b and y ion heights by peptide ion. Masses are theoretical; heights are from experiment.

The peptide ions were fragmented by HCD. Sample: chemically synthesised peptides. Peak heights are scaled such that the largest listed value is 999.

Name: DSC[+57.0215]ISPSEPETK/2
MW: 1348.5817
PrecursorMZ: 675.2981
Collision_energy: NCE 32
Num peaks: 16
147.113 20 y1
203.066 50 b2
248.160 150 y2
363.097 460 b3
377.203 10 y3
394.195 30 y7²⁺
437.711 10 y8²⁺
474.256 839 y4
476.181 60 b4
563.213 70 b5
603.298 50 y5
690.330 90 y6
787.383 779 y7
874.415 999 y8
987.499 210 y9
1147.530 20 y10

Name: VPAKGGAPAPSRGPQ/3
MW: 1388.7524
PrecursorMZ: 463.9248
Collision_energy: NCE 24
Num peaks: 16
197.128 30 b2
291.174 10 b7²⁺
321.172 999 y6²⁺
339.700 340 b8²⁺
375.219 440 b9²⁺
405.217 130 y8²⁺
457.252 10 y4
544.284 90 y5
573.823 20 b13²⁺
581.341 150 b7
597.323 90 y13²⁺
641.337 849 y6
645.849 300 y14²⁺
712.374 60 y7
749.430 220 b9
809.426 20 y8

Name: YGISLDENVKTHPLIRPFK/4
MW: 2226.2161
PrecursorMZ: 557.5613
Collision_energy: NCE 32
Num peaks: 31
147.113 140 y1
221.092 310 b2
334.176 40 b3
391.234 40 y3
421.208 60 b4
435.782 529 y7²⁺
504.311 30 y8²⁺
526.975 70 y13³⁺
547.335 80 y4
554.835 70 y9²⁺
565.318 280 y14³⁺
603.012 220 y15³⁺
618.882 160 y10²⁺
632.023 799 y16³⁺
645.355 50 b17³⁺
660.419 150 y5
668.417 100 y11²⁺
669.718 100 y17³⁺
679.341 40 b12²⁺
688.725 210 y18³⁺
725.438 170 y12²⁺
727.867 20 b13²⁺
773.503 90 y6
789.959 260 y13²⁺
847.473 999 y14²⁺
870.556 500 y7
904.015 180 y15²⁺
947.531 679 y16²⁺
1007.615 90 y8
1108.663 110 y9
1236.758 50 y10

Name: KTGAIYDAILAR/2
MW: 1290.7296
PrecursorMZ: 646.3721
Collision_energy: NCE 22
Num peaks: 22
175.119 157 y1
230.150 357 b2
246.156 71 y2
287.171 43 b3
358.208 200 b4
359.240 86 y3
467.771 29 y8²⁺
471.293 457 b5
543.361 571 y5
582.325 171 y11²⁺
634.356 157 b6
658.388 285 y6
749.383 328 b7
820.420 43 b8
821.452 756 y7
933.504 71 b9
934.536 314 y8
1005.573 71 y9
1046.588 57 b10
1062.594 642 y10
1117.625 71 b11
1163.642 999 y11

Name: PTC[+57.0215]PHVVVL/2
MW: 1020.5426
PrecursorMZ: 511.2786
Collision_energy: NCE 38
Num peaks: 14
132.102 70 y1
199.108 60 b2
231.170 100 y2
297.129 999 b5²⁺
346.663 490 b6²⁺
359.138 90 b3
396.197 70 b7²⁺
445.731 10 b8²⁺
456.191 20 b4
566.366 20 y5
593.250 699 b5
663.419 20 y6
692.318 150 b6
791.387 60 b7

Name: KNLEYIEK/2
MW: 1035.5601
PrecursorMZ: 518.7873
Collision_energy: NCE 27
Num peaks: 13
147.113 494 y1
243.145 77 b2
276.155 373 y2
356.229 66 b3
389.239 143 y3
485.272 88 b4
552.303 230 y4
648.335 230 b5
681.345 208 y5
761.419 318 b6
794.429 406 y6
890.462 318 b7
908.472 999 y7

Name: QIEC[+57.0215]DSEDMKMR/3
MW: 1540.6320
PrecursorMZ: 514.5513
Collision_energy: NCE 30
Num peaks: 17
175.119 271 y1
242.150 57 b2
283.151 542 y4²⁺
306.159 357 y2
340.665 228 y5²⁺
405.186 228 y6²⁺
434.254 442 y3
448.702 728 y7²⁺
506.215 871 y8²⁺
565.295 514 y4
586.231 999 y9²⁺
650.752 657 y10²⁺
680.322 614 y5
707.294 43 y11²⁺
809.364 314 y6
896.396 300 y7
1011.423 300 y8

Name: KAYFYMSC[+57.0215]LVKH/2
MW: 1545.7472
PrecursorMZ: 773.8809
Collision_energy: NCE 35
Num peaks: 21
156.077 999 y1
200.139 60 b2
284.172 140 y2
363.203 90 b3
383.240 60 y3
496.324 10 y4
510.271 60 b4
519.249 10 y8²⁺
656.355 20 y5
673.334 50 b5
743.387 60 y6
804.375 40 b6
874.427 90 y7
891.407 20 b7
1037.491 110 y8
1051.438 40 b8
1164.522 70 b9
1184.559 40 y9
1263.590 40 b10
1347.622 40 y10
1418.660 20 y11

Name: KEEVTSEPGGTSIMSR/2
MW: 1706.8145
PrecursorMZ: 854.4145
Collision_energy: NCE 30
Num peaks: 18
175.119 20 y1
258.145 50 b2
387.187 70 b3
393.191 20 y3
486.256 120 b4
587.304 70 b5
593.308 10 y5
674.336 60 b6
751.377 20 y7
803.378 310 b7
808.398 20 y8
905.451 999 y9
1034.494 150 y10
1121.526 260 y11
1222.573 370 y12
1321.642 100 y13
1450.684 90 y14
1579.727 70 y15

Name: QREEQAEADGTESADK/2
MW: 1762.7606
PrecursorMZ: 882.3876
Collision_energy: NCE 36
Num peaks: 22
147.113 649 y1
262.140 999 y2
285.167 80 b2
333.177 470 y3
414.210 80 b3
420.209 699 y4
543.252 250 b4
549.251 180 y5
650.299 50 y6
671.311 240 b5
707.321 579 y7
742.348 250 b6
822.348 160 y8
871.390 579 b7
893.385 160 y9
942.428 340 b8
1022.427 80 y10
1057.454 989 b9
1093.464 60 y11
1114.476 180 b10
1215.524 160 b11
1344.566 150 b12

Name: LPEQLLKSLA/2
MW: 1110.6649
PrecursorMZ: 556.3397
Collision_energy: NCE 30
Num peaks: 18
203.139 110 y2
211.144 140 b2
290.171 40 y3
340.187 100 b3
418.266 170 y4
455.274 150 b8²⁺
468.245 130 b4
499.798 999 y9²⁺
511.816 70 b9²⁺
531.350 130 y5
581.329 220 b5
644.434 140 y6
694.413 150 b6
772.493 120 y7
822.508 70 b7
901.535 140 y8
909.540 110 b8
998.588 80 y9

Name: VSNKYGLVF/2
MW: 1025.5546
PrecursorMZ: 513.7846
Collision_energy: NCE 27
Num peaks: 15
166.086 809 y1
187.108 170 b2
265.155 230 y2
301.151 10 b3
381.711 40 b7²⁺
429.246 40 b4
431.245 30 b8²⁺
592.309 40 b5
598.324 20 y5
649.330 70 b6
726.419 50 y6
762.414 999 b7
840.461 280 y7
861.483 430 b8
927.493 390 y8

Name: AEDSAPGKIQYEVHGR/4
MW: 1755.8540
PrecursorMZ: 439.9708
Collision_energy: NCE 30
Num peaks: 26
175.119 30 y1
185.103 50 y3²⁺
201.087 230 b2
232.140 90 y2
234.638 50 y4²⁺
316.114 40 b3
369.199 180 y3
380.690 20 y6²⁺
403.146 10 b4
428.567 699 y11³⁺
444.720 10 y7²⁺
452.246 70 y12³⁺
468.268 170 y4
481.256 10 y13³⁺
501.262 50 y8²⁺
519.599 20 y14³⁺
565.309 90 y9²⁺
593.820 220 y10²⁺
597.310 130 y5
642.346 999 y11²⁺
677.865 110 y12²⁺
721.381 20 y13²⁺
760.374 180 y6
888.432 210 y7
1001.516 130 y8
1186.633 10 y10